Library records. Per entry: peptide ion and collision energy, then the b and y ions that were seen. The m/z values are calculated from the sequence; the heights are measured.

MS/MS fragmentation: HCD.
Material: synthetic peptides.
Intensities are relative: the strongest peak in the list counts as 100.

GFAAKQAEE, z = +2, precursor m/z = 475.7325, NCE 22
148.060	53	y1
205.097	63	b2
276.134	33	b3
277.103	8	y2
337.685	2	b7^2
347.171	9	b4
348.140	2	y3
373.688	22	y7^2
402.206	13	b8^2
447.222	5	y8^2
603.325	5	b6
604.294	24	y5
674.362	19	b7
675.331	50	y6
746.368	100	y7
803.405	46	b8

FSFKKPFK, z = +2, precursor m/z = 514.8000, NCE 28
147.113	26	y1
235.108	40	b2
294.181	11	y2
391.234	56	y3
397.750	47	y6^2
441.266	100	y7^2
510.271	6	b4
519.329	40	y4
638.366	24	b5
647.424	44	y5
735.419	9	b6
794.492	70	y6
881.524	48	y7
882.487	40	b7

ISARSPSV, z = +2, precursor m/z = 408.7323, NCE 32
118.086	7	y1
201.123	6	b2
302.171	6	y3
389.203	2	y4
428.262	2	b4
515.294	3	b5
545.304	3	y5
616.341	32	y6
699.378	6	b7
703.373	100	y7

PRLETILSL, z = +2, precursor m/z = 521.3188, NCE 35
132.102	67	y1
219.134	92	y2
367.245	4	b3
412.255	6	b7^2
455.771	4	b8^2
496.288	10	b4
597.336	49	b5
710.420	100	b6
823.504	75	b7
910.536	18	b8

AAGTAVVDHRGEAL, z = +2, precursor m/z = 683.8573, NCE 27
143.081	10	b2
200.103	8	b3
203.139	4	y2
301.151	28	b4
372.188	32	b5
389.203	2	y4
448.733	3	y8^2
471.256	33	b6
489.759	6	b10^2
498.267	19	y9^2
518.270	2	b11^2
533.786	25	y10^2
545.304	15	y5
570.325	9	b7
582.791	46	b12^2
584.309	26	y11^2
612.820	82	y12^2
618.310	53	b13^2
648.339	27	y13^2
682.363	71	y6
685.352	12	b8
797.390	60	y7
822.410	5	b9
896.458	100	y8
978.512	4	b10
995.527	64	y9
1066.564	41	y10
1167.612	4	y11
1224.633	9	y12